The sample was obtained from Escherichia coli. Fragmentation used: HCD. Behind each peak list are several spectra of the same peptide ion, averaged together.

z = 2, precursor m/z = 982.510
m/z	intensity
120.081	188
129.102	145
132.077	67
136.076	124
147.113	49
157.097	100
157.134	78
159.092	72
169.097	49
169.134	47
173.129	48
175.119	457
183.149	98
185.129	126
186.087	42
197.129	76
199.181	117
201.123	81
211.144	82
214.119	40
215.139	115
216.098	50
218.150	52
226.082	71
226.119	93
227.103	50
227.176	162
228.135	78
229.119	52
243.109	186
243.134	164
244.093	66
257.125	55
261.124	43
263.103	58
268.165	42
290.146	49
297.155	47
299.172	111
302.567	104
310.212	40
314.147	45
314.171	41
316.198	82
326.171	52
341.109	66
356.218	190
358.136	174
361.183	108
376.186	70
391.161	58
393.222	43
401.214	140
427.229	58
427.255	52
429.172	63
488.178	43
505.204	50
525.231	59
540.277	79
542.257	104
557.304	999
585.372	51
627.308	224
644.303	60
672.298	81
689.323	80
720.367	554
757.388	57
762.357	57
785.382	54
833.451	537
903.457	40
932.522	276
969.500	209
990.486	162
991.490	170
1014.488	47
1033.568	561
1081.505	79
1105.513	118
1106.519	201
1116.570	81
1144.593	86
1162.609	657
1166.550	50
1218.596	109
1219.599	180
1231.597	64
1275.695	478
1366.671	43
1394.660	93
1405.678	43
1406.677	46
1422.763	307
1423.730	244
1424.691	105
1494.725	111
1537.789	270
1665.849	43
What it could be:
1) LANQDFLETVLYPVADR, probability 99%
Elemental formula: C89H138N22O28 | Monoisotopic mass: 1963.0051 Da | Bond coverage: 14 of 16 | Stretches of unproven order: L1-A2, P13-V14
What each peak is: imm F 120.081; imm Y 136.076; a2 157.134; internal-PV-CO 169.134; internal-TV-CO 173.129; y1 175.119; b2 185.129; internal-AN 186.087; internal-PV 197.129; internal-TV 201.123; internal-LE-CO 215.139; internal-QD-CO 216.098; internal-NQ 243.109; internal-LE 243.134; internal-QD 244.093; internal-YP 261.124; internal-DF 263.103; internal-PVA 268.165; y2 290.146; b3 299.172; internal-ANQ 314.147; internal-NQD 358.136; y3 361.183; internal-DFL 376.186; internal-QDF 391.161; b4 427.229; internal-ANQD 429.172; internal-NQDF 505.204; b5-NH3 525.231; y5-NH3 540.277; b5 542.257; y5 557.304; b6-NH3 672.298; b6 689.323; y6 720.367; b7-NH3 785.382; y7 833.451; y8 932.522; b9-H2O 1014.488; y9 1033.568; y10-H2O 1144.593; y10 1162.609; y11 1275.695; y12 1422.763; y13 1537.789; y14 1665.849